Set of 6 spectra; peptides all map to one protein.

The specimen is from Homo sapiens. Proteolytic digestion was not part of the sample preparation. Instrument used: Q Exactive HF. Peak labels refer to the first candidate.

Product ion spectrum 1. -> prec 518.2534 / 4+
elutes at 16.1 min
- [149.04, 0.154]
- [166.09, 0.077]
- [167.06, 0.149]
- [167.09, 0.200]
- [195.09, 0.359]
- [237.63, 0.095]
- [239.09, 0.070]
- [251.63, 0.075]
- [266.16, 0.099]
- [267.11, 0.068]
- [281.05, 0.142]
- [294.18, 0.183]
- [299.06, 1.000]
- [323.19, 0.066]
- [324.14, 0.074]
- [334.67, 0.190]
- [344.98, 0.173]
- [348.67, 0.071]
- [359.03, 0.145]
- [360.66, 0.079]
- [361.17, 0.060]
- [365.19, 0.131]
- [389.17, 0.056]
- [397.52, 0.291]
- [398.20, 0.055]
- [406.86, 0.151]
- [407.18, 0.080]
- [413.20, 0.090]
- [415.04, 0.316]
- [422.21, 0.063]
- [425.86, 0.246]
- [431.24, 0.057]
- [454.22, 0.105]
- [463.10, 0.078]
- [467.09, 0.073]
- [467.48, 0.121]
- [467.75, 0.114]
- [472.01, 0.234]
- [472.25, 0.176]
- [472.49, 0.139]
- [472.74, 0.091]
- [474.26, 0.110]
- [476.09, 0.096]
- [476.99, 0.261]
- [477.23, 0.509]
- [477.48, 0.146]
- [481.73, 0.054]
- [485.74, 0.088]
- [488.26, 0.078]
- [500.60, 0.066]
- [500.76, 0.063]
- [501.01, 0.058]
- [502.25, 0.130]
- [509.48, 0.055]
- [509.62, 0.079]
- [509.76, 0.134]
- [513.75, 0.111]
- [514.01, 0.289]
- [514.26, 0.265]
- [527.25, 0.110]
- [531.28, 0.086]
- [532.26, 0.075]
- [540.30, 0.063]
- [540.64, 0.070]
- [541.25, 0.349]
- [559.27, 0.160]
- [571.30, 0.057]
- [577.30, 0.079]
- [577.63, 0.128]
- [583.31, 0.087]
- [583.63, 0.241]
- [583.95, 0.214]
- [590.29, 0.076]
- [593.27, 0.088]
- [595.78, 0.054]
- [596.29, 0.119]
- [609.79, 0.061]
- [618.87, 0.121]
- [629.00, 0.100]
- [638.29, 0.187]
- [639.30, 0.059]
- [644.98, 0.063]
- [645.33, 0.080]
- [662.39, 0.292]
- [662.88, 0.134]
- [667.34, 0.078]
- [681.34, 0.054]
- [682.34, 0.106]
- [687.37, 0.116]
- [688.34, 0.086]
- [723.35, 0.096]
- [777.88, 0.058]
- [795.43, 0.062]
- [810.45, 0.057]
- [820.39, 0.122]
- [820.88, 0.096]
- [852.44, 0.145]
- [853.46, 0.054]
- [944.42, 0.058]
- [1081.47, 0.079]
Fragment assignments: b9(2+) = 477.23 | b2 = 195.09 | b10(2+) = 541.25 | b12(3+) = 425.86 | a2 = 167.09 | b12(2+) = 638.29 | y2 = 294.18 | b6 = 559.27 | b11(3+) = 406.86 | y8 = 852.44 | b4 = 365.19 | b5 = 502.25 | b16(2+) = 820.39 | precursor-H2O(4+) = 513.75 | a5 = 474.26 | y6 = 682.34 | b16(2+)+i = 820.88 | b14(2+) = 723.35 | b8(2+) = 413.20 | a6 = 531.28 | b11(3+)+i = 407.18 | b10 = 1081.47 | y4 = 488.26 | y1 = 166.09 | b5(2+) = 251.63 | b7(2+) = 348.67 | int GHK = 323.19 | y18(3+) = 644.98 | y7 = 795.43 | b11(2+) = 609.79 | b10(3+) = 361.17 | y3 = 431.24 | int GHGH = 389.17 | y8+i = 853.46
Assignment: HGLGHGHEQQHGLGHGHKF
How sure: near certain
Alternative assignments: n/a

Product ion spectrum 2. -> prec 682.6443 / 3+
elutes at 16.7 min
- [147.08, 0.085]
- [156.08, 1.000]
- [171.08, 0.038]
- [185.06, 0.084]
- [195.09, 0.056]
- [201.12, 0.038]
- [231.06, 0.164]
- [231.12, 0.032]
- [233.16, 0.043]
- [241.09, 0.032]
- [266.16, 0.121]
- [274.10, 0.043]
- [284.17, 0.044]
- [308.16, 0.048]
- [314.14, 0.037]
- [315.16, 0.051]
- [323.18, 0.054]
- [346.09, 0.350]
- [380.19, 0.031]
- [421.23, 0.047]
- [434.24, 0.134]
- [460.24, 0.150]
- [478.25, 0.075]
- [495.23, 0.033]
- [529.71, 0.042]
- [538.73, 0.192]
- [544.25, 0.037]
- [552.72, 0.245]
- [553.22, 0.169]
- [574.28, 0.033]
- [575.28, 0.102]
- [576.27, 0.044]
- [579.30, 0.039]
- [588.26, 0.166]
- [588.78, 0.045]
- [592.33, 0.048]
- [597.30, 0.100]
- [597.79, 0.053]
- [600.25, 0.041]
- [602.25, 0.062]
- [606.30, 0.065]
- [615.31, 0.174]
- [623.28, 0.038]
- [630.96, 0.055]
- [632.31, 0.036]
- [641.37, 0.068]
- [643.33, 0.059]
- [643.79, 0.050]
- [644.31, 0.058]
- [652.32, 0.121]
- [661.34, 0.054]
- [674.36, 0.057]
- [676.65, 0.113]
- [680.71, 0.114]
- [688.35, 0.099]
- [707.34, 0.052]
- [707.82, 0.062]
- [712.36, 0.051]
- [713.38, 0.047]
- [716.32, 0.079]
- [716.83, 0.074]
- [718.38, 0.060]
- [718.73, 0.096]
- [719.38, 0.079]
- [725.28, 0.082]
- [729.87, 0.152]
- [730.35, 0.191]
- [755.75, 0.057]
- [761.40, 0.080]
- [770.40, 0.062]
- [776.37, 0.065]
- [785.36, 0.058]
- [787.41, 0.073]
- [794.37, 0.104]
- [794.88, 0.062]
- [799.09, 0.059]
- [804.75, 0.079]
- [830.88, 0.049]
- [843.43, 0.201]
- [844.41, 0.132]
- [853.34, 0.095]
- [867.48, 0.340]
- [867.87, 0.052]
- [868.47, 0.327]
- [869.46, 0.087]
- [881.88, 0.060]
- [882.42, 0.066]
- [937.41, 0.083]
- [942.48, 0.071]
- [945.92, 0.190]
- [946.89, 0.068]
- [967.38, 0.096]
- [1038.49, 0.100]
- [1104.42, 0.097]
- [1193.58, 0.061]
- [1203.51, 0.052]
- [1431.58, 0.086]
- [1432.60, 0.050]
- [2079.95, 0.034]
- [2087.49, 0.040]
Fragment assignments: y1 = 156.08 | b3 = 346.09 | b10(2+) = 552.72 | y7 = 843.43 | y6 = 730.35 | b17(2+) = 945.92 | y5 = 615.31 | b10(2+)+i = 553.22 | b2 = 231.06 | y13(2+) = 729.87 | y4-H2O = 460.24 | y2-H2O = 266.16 | y12-H2O(2+) = 652.32 | precursor-H2O(3+) = 676.65 | y14(2+) = 794.37 | y11(2+) = 597.30 | b10 = 1104.42 | b9 = 967.38 | b7 = 853.34 | b13 = 1431.58 | b17-NH3(2+) = 937.41 | b6 = 725.28 | b13(2+) = 716.32 | y4 = 478.25 | y8 = 942.48 | y14(2+)+i = 794.88 | b11(2+) = 602.25 | b13-NH3(2+) = 707.82 | y11 = 1193.58 | b16(2+) = 881.88 | y14-H2O(2+) = 785.36 | int GH = 195.09 | y12(2+) = 661.34 | int GHK = 323.18 | y11(2+)+i = 597.79 | b11 = 1203.51 | b13+i = 1432.60 | y5(2+) = 308.16 | y3 = 421.23 | y11-NH3(2+) = 588.78 | y2 = 284.17 | y4-NH3(2+) = 231.12 | int LEH = 380.19
Assignment: DDDLEHQGGHVLDHGHKH
How sure: near certain
Alternative assignments: n/a

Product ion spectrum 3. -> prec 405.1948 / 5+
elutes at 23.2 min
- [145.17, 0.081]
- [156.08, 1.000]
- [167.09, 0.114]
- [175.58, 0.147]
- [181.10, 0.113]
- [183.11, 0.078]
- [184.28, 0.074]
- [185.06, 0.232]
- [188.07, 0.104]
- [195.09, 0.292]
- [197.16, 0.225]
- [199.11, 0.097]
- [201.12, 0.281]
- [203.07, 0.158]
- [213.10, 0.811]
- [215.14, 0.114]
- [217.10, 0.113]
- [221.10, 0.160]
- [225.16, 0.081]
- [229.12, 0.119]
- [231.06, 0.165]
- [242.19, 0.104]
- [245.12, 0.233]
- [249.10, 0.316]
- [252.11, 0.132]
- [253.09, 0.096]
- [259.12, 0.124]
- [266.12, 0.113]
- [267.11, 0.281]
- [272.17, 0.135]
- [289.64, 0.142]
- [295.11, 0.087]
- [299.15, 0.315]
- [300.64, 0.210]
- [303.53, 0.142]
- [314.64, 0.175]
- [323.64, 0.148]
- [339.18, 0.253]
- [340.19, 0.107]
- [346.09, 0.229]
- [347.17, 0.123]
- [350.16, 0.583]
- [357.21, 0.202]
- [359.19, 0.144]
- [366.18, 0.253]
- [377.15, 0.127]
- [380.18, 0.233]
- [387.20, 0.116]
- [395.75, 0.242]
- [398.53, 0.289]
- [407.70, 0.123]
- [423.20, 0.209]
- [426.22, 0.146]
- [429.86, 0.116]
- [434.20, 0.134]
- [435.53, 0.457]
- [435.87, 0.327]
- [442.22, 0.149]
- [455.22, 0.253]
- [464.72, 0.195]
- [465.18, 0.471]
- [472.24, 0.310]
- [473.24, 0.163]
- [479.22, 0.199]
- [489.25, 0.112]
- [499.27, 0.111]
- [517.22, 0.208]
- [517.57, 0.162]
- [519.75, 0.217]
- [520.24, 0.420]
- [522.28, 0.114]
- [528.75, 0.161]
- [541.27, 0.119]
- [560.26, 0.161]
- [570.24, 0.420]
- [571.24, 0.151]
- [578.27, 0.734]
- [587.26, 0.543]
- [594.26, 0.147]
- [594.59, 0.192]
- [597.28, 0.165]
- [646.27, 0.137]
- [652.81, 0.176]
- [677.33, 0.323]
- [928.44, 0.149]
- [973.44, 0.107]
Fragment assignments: y1 = 156.08 | y2 = 213.10 | y5 = 578.27 | y3 = 350.16 | b5 = 587.26 | y4 = 465.18 | b5-NH3 = 570.24 | y10-NH3(2+) = 520.24 | y6 = 677.33 | int EH-H2O = 249.10 | b4 = 472.24 | y2-H2O = 195.09 | y11(3+) = 398.53 | int EH = 267.11 | int LD-CO = 201.12 | y6(2+) = 339.18 | int LDH = 366.18 | b4-NH3 = 455.22 | int DDD = 346.09 | y10-H2O(2+) = 519.75 | int LDHG = 423.20 | b3 = 357.21 | y13(3+) = 479.22 | y9(2+) = 464.72 | y16(3+)+i = 594.59 | y12-H2O(2+) = 652.81 | int DD = 231.06 | y11(2+) = 597.28 | b4+i = 473.24 | y14(3+) = 517.57 | y5-H2O = 560.26 | y10(2+) = 528.75 | int DD-CO = 203.07 | b5-NH3+i = 571.24 | y9 = 928.44 | y3(2+) = 175.58 | y16(3+) = 594.26 | y5(2+) = 289.64 | int GGH = 252.11 | y7(2+) = 407.70 | int LD = 229.12 | int HQ = 266.12 | b3-NH3 = 340.19 | b2 = 242.19 | int DH = 253.09 | b2-NH3 = 225.16
Assignment: KLDDDLEHQGGHVLDHGH
How sure: near certain
Alternative assignments: n/a

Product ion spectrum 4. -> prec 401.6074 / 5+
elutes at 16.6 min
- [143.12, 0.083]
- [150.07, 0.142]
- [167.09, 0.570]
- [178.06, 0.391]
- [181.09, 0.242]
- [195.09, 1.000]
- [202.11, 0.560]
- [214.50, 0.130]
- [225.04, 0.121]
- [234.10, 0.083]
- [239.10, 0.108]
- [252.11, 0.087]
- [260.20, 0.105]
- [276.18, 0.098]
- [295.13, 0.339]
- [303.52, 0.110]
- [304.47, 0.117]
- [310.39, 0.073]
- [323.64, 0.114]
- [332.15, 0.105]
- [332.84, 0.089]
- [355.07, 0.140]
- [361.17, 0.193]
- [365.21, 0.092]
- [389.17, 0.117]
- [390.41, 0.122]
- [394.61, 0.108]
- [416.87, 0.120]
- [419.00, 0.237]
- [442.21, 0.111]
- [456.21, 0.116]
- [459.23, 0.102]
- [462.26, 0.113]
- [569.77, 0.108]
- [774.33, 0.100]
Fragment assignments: b2 = 195.09 | a2 = 167.09 | b10(3+) = 361.17 | b8(3+) = 304.47 | b4 = 389.17 | b8(2+) = 456.21 | b6(2+) = 323.64 | y8(2+) = 462.26 | b11(2+) = 569.77 | y2 = 260.20 | int HGH = 332.15 | b7 = 774.33 | int KF = 276.18 | y6(2+) = 365.21 | b3 = 252.11 | b3-H2O = 234.10
Assignment: GHGHEQQHGLGHGHKFKL
How sure: near certain
Alternative assignments: n/a

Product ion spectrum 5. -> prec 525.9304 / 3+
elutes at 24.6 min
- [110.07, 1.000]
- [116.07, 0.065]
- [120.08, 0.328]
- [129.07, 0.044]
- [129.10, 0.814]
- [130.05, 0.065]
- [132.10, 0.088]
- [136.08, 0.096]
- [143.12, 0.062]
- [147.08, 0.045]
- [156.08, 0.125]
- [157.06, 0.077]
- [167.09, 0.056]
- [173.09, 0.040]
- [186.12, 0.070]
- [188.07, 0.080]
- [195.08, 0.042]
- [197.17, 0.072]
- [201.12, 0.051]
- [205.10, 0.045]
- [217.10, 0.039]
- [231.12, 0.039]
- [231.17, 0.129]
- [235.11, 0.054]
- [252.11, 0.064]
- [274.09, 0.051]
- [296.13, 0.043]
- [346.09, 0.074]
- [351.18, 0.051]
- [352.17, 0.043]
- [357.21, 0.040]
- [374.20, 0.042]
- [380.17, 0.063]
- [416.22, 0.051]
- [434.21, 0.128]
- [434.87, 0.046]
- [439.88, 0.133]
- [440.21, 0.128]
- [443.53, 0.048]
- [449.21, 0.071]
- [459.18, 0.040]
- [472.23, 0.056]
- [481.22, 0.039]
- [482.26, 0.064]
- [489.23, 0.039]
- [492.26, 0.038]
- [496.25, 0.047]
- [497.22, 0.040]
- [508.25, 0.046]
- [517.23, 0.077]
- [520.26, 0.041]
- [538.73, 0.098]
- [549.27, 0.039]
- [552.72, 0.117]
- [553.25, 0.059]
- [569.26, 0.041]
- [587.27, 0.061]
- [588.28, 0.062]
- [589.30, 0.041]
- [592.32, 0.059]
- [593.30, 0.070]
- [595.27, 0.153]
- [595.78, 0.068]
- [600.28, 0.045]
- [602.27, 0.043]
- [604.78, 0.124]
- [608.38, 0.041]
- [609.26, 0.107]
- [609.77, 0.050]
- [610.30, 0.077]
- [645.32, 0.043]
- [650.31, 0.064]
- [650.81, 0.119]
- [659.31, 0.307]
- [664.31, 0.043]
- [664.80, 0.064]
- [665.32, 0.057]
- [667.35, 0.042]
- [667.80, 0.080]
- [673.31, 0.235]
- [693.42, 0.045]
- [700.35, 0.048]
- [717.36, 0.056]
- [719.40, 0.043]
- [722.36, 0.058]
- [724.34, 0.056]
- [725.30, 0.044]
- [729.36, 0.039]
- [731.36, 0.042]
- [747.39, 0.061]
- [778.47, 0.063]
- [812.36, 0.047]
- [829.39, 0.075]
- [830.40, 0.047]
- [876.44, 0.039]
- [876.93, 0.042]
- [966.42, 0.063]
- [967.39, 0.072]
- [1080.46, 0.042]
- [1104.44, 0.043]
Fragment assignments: immonium H = 110.07 | b12(2+) = 673.31 | y2 = 231.17 | b11(2+) = 604.78 | y1 = 132.10 | y12(2+) = 667.80 | b7 = 829.39 | int DDD = 346.09 | y6-NH3 = 593.30 | b11-H2O(2+) = 595.78 | int GGH = 252.11 | y5 = 482.26 | b12-NH3(2+) = 664.80 | int HQGG = 380.17 | b5 = 587.27 | y7 = 747.39 | b4 = 472.23 | y13(2+) = 724.34 | int GGHV = 351.18 | b6 = 700.35 | b7-NH3 = 812.36 | b7+i = 830.40 | int LEHQ = 508.25 | b12-H2O(2+) = 664.31 | y7(2+) = 374.20 | precursor-NH3(3+) = 520.26 | b5-H2O = 569.26 | int LDDD = 459.18 | b3 = 357.21 | y8 = 876.44
Assignment: KLDDDLEHQGGHVL
How sure: near certain
Alternative assignments: n/a

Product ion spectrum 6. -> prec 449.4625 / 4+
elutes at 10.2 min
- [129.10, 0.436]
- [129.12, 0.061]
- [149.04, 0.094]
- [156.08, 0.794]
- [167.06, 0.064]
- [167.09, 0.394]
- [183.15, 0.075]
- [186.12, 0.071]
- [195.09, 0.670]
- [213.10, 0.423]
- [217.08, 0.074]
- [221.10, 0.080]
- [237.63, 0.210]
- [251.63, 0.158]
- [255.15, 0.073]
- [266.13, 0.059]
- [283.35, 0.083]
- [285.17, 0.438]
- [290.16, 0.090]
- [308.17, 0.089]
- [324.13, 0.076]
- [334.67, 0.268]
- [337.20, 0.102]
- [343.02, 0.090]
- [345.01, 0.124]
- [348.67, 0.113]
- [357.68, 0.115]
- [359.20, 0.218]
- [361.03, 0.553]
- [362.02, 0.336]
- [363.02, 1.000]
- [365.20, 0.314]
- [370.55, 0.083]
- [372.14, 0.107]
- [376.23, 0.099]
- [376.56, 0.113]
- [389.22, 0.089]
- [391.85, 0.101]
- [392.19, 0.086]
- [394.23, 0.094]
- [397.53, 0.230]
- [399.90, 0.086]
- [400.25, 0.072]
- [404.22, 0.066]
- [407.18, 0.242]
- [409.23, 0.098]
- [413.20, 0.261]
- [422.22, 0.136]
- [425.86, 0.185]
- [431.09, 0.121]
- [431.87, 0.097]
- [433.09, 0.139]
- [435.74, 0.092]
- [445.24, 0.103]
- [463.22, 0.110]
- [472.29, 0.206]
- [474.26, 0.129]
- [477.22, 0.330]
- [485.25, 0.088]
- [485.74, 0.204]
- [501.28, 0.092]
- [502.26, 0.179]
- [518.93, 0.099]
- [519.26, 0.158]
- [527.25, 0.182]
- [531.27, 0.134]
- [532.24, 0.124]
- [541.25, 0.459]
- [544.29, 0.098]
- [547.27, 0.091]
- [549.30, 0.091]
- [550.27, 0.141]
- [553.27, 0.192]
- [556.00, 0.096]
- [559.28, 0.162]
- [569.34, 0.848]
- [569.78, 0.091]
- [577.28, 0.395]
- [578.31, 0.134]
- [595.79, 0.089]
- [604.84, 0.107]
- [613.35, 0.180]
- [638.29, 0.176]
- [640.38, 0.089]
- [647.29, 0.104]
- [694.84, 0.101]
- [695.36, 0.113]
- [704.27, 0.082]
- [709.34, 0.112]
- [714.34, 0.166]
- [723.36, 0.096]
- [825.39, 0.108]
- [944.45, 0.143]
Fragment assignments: y1 = 156.08 | b2 = 195.09 | b10(2+) = 541.25 | y2 = 213.10 | y6 = 577.28 | a2 = 167.09 | b9(2+) = 477.22 | b4 = 365.20 | b8(2+) = 413.20 | y4 = 407.18 | y9(2+) = 485.74 | y16(3+) = 553.27 | b12(3+) = 425.86 | b5 = 502.26 | b12(2+) = 638.29 | y7 = 714.34 | b6 = 559.28 | b5(2+) = 251.63 | y10(2+) = 550.27 | a6 = 531.27 | a5 = 474.26 | b10-H2O(2+) = 532.24 | y7(2+) = 357.68 | b7(2+) = 348.67 | b13(2+)+i = 695.36 | b8 = 825.39 | y12(2+) = 647.29 | a4 = 337.20 | b13(2+) = 694.84 | y12(3+) = 431.87 | b14(2+) = 723.36 | b16(3+) = 547.27 | b3-H2O = 290.16 | b3 = 308.17 | int GHE = 324.13 | int QH = 266.13
Assignment: HGLGHGHEQQHGLGHGH
How sure: near certain
Alternative assignments: n/a

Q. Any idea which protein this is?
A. Kininogen-1 (KNG1, P01042).

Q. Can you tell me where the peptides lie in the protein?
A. HGLGHGHEQQHGLGHGH (459-475), HGLGHGHEQQHGLGHGHKF (459-477), GHGHEQQHGLGHGHKFKL (462-479), KLDDDLEHQGGHVL (478-491), KLDDDLEHQGGHVLDHGH (478-495), DDDLEHQGGHVLDHGHKH (480-497).

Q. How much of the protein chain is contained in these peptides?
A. Of 644 residues, they cover 39 (6%).